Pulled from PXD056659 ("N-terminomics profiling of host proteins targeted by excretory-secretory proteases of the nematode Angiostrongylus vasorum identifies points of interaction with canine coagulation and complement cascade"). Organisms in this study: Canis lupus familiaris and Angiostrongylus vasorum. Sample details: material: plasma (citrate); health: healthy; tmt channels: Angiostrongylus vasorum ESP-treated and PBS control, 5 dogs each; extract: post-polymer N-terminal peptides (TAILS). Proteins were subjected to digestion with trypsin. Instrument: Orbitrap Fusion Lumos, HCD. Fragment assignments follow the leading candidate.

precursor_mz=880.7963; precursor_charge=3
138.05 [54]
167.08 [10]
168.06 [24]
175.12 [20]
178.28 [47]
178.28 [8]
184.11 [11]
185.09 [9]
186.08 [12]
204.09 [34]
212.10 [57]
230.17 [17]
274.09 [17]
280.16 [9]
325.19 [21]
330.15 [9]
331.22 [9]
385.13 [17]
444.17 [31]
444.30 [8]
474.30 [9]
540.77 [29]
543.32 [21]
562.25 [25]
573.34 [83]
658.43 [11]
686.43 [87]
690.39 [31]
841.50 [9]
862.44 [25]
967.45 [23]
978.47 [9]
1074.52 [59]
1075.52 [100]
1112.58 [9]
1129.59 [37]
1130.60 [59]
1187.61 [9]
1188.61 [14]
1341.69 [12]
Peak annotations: 175.12 y1 +R, 474.30 y4 +SLV, 543.32 y5 +S[Dehydrated], 690.39 y6 +F, 862.44 y8 +GD, 1074.52 y10 +PD, 1187.61 y11 +I, 331.22 b1 +[TMT6plex]-T, 444.30 b2 +L, 573.34 b3 +E, 686.43 b4 +I, 1129.59 b9, 658.43 a4, 325.19 int PNI, 385.13 int PDGD, 444.17 int PGSSD, 230.17 whole tag
Candidates: {"[TMT6plex]-TLEIPGSSDPNIIPDGDFS[Dehydrated]SLVR": "80%", "[TMT6plex]-TLEIPGSSDPNIIPDGDFSS[Dehydrated]LVR": "10%"}
The site of the modification is ambiguous.
Measured neutral mass: 2639.367 Da